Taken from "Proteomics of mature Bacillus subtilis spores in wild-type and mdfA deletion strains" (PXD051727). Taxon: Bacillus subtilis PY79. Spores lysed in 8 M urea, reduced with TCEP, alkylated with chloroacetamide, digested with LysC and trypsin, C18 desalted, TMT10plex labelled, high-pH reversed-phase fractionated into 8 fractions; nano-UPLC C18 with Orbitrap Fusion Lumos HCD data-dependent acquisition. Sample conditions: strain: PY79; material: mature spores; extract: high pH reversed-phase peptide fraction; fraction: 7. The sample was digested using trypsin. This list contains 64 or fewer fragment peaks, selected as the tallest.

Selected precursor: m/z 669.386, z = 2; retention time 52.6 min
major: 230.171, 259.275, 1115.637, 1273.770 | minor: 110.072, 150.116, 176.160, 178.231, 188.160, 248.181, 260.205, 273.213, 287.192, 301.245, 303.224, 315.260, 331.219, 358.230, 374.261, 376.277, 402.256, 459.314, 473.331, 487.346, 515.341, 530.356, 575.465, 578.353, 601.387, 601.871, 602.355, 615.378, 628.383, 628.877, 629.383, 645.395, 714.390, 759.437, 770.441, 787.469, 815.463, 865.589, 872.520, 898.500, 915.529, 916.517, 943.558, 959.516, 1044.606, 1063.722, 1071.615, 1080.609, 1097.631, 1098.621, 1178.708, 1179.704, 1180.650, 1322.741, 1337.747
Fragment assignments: 376.277 is y1 | 331.219 is b1 | 402.256 is b2 | 515.341 is b3 | 629.383 is b4 | 815.463 is b5 | 459.314 is y2-CH4SO | 645.395 is y3-CH4SO | 759.437 is y4-CH4SO | 872.520 is y5-CH4SO | 943.558 is y6-CH4SO | 898.500 is b6-CH4SO | 303.224 is a1 | 374.261 is a2 | 487.346 is a3 | 601.387 is a4 | 787.469 is a5 | 230.171 is whole tag
Peptide: [TMT6plex]-TALNWM[Oxidation]K[TMT6plex] [confident]
Modified residues: a TMT 6/10/11-plex tag on the N-terminus, oxidation on M6 and a TMT 6/10/11-plex tag on K7; Monoisotopic mass: 1336.7579 Da; Backbone bonds with an ion: 6 of 6; Source protein: Dimodular nonribosomal peptide synthase (dhbF, P45745); Species: Bacillus subtilis; Measured neutral mass: 1336.757 Da